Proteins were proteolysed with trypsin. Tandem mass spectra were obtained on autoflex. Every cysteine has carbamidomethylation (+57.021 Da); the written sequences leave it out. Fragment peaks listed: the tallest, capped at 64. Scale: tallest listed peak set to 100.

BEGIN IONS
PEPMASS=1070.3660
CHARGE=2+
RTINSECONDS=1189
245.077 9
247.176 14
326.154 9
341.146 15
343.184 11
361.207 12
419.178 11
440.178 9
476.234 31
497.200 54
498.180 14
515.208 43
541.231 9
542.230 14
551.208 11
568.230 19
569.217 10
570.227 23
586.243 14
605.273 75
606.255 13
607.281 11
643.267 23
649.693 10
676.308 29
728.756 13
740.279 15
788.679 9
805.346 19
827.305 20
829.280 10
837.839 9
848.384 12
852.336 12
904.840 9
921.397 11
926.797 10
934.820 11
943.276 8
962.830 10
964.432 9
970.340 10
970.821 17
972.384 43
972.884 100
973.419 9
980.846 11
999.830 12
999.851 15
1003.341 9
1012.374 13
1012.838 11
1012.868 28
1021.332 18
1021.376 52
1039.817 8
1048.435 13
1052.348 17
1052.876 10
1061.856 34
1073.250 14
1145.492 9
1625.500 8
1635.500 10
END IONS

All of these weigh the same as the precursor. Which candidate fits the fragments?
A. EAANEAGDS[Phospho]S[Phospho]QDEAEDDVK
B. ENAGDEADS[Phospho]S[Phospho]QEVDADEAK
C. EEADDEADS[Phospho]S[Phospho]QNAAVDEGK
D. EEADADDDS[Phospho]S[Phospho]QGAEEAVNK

Chosen: A (EAANEAGDS[Phospho]S[Phospho]QDEAEDDVK).

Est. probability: 0.99
Peaks accounted for: int(DE) = 245.077, y3+ = 361.207, y4+ = 476.234, b5-H2O+ = 497.200, b5-NH3+ = 498.180, b5+ = 515.208, b6-H2O+ = 568.230, b6-NH3+ = 569.217, b6+ = 586.243, y5+ = 605.273, b7+ = 643.267, y6+ = 676.308, y13-H3PO4++ = 728.756, b8-H2O+ = 740.279, y7+ = 805.346, b9-H3PO4+ = 827.305, y16++ = 934.820, y17++ = 970.340, p-H3PO4++ = 1021.376, y9+ = 1048.435, p-NH3++ = 1061.856, y14+ = 1625.500